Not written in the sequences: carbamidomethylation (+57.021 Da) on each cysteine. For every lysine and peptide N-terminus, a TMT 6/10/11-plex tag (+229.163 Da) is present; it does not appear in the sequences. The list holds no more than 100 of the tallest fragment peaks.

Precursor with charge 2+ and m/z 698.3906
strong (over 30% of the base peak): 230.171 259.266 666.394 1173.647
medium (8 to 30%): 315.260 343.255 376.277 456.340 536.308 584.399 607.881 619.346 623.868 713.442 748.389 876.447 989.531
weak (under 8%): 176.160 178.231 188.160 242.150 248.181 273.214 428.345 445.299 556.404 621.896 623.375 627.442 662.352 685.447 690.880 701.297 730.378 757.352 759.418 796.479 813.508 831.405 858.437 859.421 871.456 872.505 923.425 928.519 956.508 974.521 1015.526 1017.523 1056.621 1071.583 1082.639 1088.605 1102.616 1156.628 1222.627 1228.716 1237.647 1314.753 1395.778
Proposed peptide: LIQEM[+15.9949]CK
ID confidence: 99%
Close rivals: nothing close
Elemental formula: C54[13C]8H108N12[15N]2O17S2
Calculated mass: 1394.7667 Da
Precursor mass error: -0.1 ppm
Intensity explained: 51%
Protein's organism: Bacillus subtilis
Peak identities: 230.171 (cleaved tag), 315.260 (a1), 343.255 (b1), 376.277 (y1), 428.345 (a2), 456.340 (b2), 536.308 (y2), 556.404 (a3), 584.399 (b3), 619.346 (y3-CH4SO), 666.394 (precursor-CH4SO^2), 685.447 (a4), 713.442 (b4), 748.389 (y4-CH4SO), 796.479 (b5-CH4SO), 876.447 (y5-CH4SO), 923.425 (y5-NH3), 956.508 (b6-CH4SO), 989.531 (y6-CH4SO), 1395.778 (precursor)

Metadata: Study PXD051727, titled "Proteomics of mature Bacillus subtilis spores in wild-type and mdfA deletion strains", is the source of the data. The sample analysed here came from Bacillus subtilis PY79. The sample: strain: PY79; material: mature spores; extract: high pH reversed-phase peptide fraction; fraction: 4. Proteins were cut into peptides with trypsin. The instrument used was Orbitrap Fusion.